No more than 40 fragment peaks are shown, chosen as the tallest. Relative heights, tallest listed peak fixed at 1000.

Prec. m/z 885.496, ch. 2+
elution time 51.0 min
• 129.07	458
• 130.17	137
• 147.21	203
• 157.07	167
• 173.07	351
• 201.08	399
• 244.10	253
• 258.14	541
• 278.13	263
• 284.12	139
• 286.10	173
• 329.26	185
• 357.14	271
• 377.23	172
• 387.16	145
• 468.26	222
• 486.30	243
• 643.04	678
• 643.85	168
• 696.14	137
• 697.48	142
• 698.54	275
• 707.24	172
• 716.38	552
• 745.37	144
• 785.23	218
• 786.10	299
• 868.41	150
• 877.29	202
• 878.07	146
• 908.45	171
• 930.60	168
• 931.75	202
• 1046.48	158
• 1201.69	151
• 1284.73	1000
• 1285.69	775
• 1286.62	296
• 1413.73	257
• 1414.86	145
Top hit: TVGVEPAADGKGVIVVMK
Match confidence: confident, 99%
Mods: none; Theoretical neutral mass: 1768.9757 Da; Intensity explained: 66%; Bonds covered: 9 of 17; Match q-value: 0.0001; Residues whose order the peaks leave open: T1-V2, P6-D9, G10-K11, G12-V15
Identified fragments: 147.21 -> y(1) +K | 278.13 -> y(2) +M | 377.23 -> y(3) +V | 745.37 -> y(7) | 930.60 -> y(9) +GK | 1284.73 -> y(13) | 643.04 -> y(13) 2+ | 1413.73 -> y(14) +E | 201.08 -> b(2) +TV | 258.14 -> b(3) +G | 357.14 -> b(4) +V | 486.30 -> b(5) +E | 129.07 -> y(1)-H2O | 698.54 -> y(14)-H2O 2+ | 468.26 -> b(5)-H2O | 173.07 -> a(2) | 329.26 -> a(4) | 697.48 -> a(8) or b(15) 2+ | 707.24 -> b(8)-H2O or y(14) 2+ | 877.29 -> p-NH3 2+ | 1285.69 -> y(13) 13C | 1414.86 -> y(14) 13C

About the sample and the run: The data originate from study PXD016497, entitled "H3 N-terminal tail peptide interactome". The sample was obtained from Xenopus laevis. Enzyme used for proteolysis: trypsin. Peptides were fragmented with HCD and the spectra were recorded on Orbitrap Fusion. Fragment tolerance: 0.5 m/z.